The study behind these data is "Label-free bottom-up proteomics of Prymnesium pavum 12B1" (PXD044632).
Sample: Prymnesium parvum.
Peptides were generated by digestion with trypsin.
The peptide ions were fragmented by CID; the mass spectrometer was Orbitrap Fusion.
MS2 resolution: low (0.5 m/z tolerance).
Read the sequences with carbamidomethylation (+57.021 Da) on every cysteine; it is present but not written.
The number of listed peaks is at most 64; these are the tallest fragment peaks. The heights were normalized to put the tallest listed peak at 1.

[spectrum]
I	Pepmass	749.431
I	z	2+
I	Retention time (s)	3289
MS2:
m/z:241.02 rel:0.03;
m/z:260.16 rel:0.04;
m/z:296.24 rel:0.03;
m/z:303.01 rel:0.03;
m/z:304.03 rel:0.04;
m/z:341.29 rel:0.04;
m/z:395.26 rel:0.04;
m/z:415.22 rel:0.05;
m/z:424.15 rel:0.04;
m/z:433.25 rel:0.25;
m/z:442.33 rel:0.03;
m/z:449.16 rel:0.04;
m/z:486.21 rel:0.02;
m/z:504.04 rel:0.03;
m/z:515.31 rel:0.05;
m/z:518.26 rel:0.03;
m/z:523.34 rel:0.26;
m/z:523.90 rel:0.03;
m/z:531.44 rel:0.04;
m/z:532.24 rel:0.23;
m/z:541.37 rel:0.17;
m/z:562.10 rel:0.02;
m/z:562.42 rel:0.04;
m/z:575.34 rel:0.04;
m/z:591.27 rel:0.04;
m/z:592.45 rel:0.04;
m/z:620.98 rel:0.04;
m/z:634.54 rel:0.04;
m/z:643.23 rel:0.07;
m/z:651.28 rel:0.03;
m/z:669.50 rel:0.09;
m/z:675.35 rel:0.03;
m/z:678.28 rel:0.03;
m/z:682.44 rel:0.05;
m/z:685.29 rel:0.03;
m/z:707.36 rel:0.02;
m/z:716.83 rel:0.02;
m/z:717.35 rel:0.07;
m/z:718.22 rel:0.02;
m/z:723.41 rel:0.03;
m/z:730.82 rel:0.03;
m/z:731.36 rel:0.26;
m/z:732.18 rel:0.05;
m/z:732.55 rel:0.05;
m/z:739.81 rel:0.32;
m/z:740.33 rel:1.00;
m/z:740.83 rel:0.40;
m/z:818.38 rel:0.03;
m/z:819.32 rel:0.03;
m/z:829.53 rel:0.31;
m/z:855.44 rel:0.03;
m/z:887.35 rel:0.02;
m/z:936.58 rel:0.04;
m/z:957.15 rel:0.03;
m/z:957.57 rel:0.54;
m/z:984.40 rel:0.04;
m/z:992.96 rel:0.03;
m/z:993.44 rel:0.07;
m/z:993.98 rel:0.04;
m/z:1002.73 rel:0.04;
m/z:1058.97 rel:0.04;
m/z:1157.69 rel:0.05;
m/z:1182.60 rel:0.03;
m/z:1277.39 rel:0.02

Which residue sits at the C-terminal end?
Residue: lysine (K).

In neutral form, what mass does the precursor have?
A neutral mass of 1496.847 Da follows from (m/z − 1.00728) × 2.

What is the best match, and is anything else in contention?
LVQTVQPAVIQSSK (high)

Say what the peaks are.
449.16 y4, 562.42 y5 +I, 829.53 y8 +PAV, 415.22 y8++, 957.57 y9 +Q, 1157.69 y11 +TV, 341.29 b3 +LVQ, 442.33 b4 +T, 541.37 b5 +V, 669.50 b6 +Q, 936.58 b9 +PAV, 523.34 b5-H2O, 740.33 precursor-H2O++

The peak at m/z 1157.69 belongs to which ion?
m/z 1157.69 corresponds to y11, i.e. the last 11 residues (TVQPAVIQSSK), charge 1+.

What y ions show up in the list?
y4, y5, y8, y9 and y11.

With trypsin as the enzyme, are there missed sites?
None present.

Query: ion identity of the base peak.
The signal at m/z 740.33 corresponds to precursor-H2O++, namely the whole peptide after loss of water.